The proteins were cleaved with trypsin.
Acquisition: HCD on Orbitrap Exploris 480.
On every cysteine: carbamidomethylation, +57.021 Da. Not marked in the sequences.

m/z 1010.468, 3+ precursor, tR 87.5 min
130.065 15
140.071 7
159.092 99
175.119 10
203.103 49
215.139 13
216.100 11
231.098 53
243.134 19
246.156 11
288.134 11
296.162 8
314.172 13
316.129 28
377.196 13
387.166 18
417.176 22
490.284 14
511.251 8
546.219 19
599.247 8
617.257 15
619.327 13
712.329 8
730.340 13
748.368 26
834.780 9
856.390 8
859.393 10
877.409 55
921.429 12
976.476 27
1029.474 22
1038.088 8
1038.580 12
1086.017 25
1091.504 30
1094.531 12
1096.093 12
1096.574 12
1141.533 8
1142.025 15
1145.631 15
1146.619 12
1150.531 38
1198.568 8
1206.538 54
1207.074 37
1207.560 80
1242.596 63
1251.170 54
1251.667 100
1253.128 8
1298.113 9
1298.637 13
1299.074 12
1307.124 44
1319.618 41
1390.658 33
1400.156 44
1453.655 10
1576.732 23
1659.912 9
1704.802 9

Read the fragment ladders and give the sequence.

Taking the precursor at m/z 1010.468 with its charge of 3+, we get a neutral mass of 3028.382 Da.

For the y series, read from the C-terminus and start from water plus a proton (19.018):
y1 175.119: +156.101 = R
y2 246.156: +71.037 = A
y3 377.196: +131.040 = M
y4 490.284: +113.088 = L/I
y5 619.327: +129.043 = E
y6 748.368: +129.041 = E
y7 877.409: +129.041 = E
y8 976.476: +99.067 = V
y9 1091.504: +115.028 = D
y10 1206.538: +115.034 = D
y11 1319.618: +113.080 = L/I
y12 1390.658: +71.040 = A
y13 1576.732: +186.074 = W
y14 1704.802: +128.070 = Q
From: last y ion; to: whole peptide (MH+); difference: 1324.59 = an unassigned stretch

The b series is read from the N-terminus and starts from a proton (1.007):
b2 231.098: +230.091 = possibly E + T, or M + V (order not shown)
b3 417.176: +186.078 = W
b4 546.219: +129.043 = E
b5 617.257: +71.038 = A
b6 730.340: +113.083 = L/I
b7 859.393: +129.053 = E
b ion 1453.655: +594.262 = an unassigned stretch

The complement of y 1704.802 lies 466.20 from b 859.393: an unassigned stretch

Partial sequence: <230.091>WEALE<466.20>QWALDDVEEELMAR. Leu and Ile weigh the same, so both are written L.

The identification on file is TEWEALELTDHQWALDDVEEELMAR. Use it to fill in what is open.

230.091 Da is TE, whose residues add up to 230.090.
466.20 Da is LTDH, whose residues add up to 466.218.
The whole peptide comes to 3028.376 Da, against 3028.382 measured.

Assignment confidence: near certain
Annotated peaks: 159.09 imm. W | 175.12 y1 | 203.10 a2 | 215.14 LT internal | 231.10 b2 | 243.13 LE internal | 246.16 y2 | 288.13 EW-CO internal | 296.16 EAL-H2O internal | 314.17 EAL internal | 316.13 EW internal | 377.20 y3 | 387.17 WEA internal | 417.18 b3 | 490.28 y4 | 546.22 b4 | 599.25 b5-H2O | 617.26 b5 | 619.33 y5 | 712.33 b6-H2O | 730.34 b6 | 748.37 y6 | 859.39 b7 | 877.41 y7 | 921.43 y15++ | 976.48 y8 | 1029.47 y17++ | 1086.02 y18++ | 1091.50 y9 | 1141.53 b19++ | 1142.03 y19-NH3++ | 1150.53 y19++ | 1198.57 y20-NH3++ | 1206.54 y10 | 1207.07 y20++ | 1242.60 y21++ | 1298.11 y22-H2O++ | 1307.12 y22++ | 1319.62 y11 | 1390.66 y12 | 1400.16 y23++ | 1453.66 b12 | 1576.73 y13 | 1704.80 y14